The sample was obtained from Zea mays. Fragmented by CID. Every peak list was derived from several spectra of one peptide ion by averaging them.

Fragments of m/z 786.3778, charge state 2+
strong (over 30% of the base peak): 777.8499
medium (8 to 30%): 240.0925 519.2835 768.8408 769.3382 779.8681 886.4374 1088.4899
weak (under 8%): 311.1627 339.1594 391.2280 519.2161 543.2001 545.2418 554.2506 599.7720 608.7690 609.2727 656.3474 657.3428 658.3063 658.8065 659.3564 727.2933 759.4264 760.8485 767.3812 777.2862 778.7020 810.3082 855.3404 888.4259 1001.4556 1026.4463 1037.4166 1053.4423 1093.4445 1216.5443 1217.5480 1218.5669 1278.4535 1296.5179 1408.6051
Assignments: 240.0925 -> b2-NH3 | 339.1594 -> b3-NH3 | 391.2280 -> y3 | 519.2835 -> y5 | 554.2506 -> b5-NH3 | 599.7720 -> y11-H2O++ | 608.7690 -> y11++ | 656.3474 -> y6 | 657.3428 -> y6 isotope | 658.3063 -> y12++ | 658.8065 -> y12++ isotope | 767.3812 -> y7-H2O | 769.3382 -> b7-H2O | 777.8499 -> precursor-NH3++ | 886.4374 -> y8 | 1001.4556 -> y9 | 1053.4423 -> b9 | 1088.4899 -> y10 | 1093.4445 -> b10-NH3 | 1216.5443 -> y11 | 1217.5480 -> y11 isotope | 1218.5669 -> y11 2nd isotope | 1408.6051 -> b13-NH3
Proposed peptide: QQVQSDTEHGAMIK
How sure: 99%
Next best: none close
Chemical formula: C64H106N20O24S
Matched intensity: 76%
Residues the ladder does not order: T7-E8, G10-A11, M12-K14